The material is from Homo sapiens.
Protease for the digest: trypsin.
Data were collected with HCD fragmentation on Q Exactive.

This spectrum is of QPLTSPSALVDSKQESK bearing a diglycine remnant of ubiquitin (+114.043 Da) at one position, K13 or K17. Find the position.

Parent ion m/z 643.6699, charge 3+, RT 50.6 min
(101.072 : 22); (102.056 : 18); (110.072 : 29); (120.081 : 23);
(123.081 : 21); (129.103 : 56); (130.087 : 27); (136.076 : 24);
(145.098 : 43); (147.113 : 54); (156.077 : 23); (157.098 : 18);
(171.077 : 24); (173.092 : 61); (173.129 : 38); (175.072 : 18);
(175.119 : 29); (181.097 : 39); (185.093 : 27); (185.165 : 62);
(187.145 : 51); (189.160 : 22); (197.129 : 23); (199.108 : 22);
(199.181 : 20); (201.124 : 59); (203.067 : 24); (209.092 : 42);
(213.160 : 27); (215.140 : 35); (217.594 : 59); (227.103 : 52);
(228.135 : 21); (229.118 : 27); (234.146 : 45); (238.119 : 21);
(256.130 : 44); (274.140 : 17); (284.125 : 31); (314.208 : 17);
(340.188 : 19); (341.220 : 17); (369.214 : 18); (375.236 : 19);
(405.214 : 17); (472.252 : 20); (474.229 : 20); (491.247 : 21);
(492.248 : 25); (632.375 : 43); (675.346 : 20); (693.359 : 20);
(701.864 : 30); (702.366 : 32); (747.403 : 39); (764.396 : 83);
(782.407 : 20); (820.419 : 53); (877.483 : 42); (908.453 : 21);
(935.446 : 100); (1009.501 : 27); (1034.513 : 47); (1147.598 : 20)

Ion evidence (y1+ at 147.113, y2+ at 234.146 and y4+ at 491.247) fits K13, not K17. Answer: K13 (QPLTSPSALVDSK[+114.0429]QESK).

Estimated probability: 99%
Matched peaks:
  147.113 y1+
  234.146 y2+
  491.247 y4+
  820.419 y6+
  935.446 y7+
  1034.513 y8+
  1147.598 y9+
  701.864 y12++
  782.407 b8+
  129.103 y1-H2O+
  130.087 y1-NH3+
  173.092 y3-H2O++
  209.092 b2-NH3+
  693.359 b7-H2O+
  764.396 b8-H2O+
  877.483 b9-H2O+
  101.072 a1+
  238.119 PSA-H2O internal
  256.130 PSA internal
  369.214 PSAL internal
  102.056 E immonium
  702.366 y12++ 13C